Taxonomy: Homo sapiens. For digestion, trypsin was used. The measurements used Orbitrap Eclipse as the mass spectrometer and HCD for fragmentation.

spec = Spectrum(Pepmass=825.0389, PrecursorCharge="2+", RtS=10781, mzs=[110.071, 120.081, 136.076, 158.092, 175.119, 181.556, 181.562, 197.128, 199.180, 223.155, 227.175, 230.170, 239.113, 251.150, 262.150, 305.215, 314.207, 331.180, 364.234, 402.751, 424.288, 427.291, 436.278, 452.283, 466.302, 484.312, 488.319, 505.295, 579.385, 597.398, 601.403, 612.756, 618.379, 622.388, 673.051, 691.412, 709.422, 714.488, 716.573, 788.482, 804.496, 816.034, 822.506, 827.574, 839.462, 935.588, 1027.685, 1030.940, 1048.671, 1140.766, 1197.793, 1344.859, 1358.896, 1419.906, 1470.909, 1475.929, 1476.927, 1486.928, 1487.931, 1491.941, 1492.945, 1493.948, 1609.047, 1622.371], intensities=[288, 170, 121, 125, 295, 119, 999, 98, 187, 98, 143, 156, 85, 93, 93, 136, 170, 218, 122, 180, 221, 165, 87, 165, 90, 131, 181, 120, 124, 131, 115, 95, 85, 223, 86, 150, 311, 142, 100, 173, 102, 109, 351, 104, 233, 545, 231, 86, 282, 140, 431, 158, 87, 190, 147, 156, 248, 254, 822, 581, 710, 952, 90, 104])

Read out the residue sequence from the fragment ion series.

Given a precursor m/z of 825.0389 and a charge of 2+, the neutral mass equals 1648.063 Da.

y series, read from the C-terminus, beginning at water plus a proton (19.018):
y1 175.119: +156.101 = R
y2 262.150: +87.031 = S
y4 488.319: +226.169 = perhaps L/I + L/I
y5 601.403: +113.084 = L/I
y6 714.488: +113.085 = L/I
y7 827.574: +113.086 = L/I
y9 1027.685: +200.111 = a gap that fits L/I + S, or T + V (order open)
y10 1140.766: +113.081 = L/I
y11 1197.793: +57.027 = G
MH+ minus the last y ion: 451.28 = F with the terminal +304.21

b series | from N-terminus | start H+ (1.007):
b1 452.283: +451.276 = F with the terminal +304.21
b3 622.388: +170.105 = a gap that fits A + V, or G + L/I (order open)
b4 709.422: +87.034 = S
b5 822.506: +113.084 = L/I
b6 935.588: +113.082 = L/I
b7 1048.671: +113.083 = L/I

These steps get as far as [TMTpro]-FGLSLLLL{226.169}SR, leaving the gaps open. L stands for leucine or isoleucine, which have the same mass.

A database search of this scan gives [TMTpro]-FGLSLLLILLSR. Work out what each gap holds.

LL weighs 226.168, for the gap of 226.169.
Total: 1648.061 Da calculated, 1648.063 Da from the precursor.

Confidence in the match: very high
Annotation:
| m/z | ion |
|---|---|
| 175.119 | y1 |
| 262.150 | y2 |
| 488.319 | y4 |
| 601.403 | y5 |
| 714.488 | y6 |
| 827.574 | y7 |
| 1027.685 | y9 |
| 1140.766 | y10 |
| 1197.793 | y11 |
| 452.283 | b1 |
| 622.388 | b3 |
| 709.422 | b4 |
| 822.506 | b5 |
| 935.588 | b6 |
| 1048.671 | b7 |
| 158.092 | y1-NH3 |
| 691.412 | b4-H2O |
| 804.496 | b5-H2O |
| 424.288 | a1 |
| 816.034 | precursor-H2O^2 |
| 314.207 | int(LSL) |
| 427.291 | int(LSLL) |
| 120.081 | Imm-F |
| 305.215 | whole tag |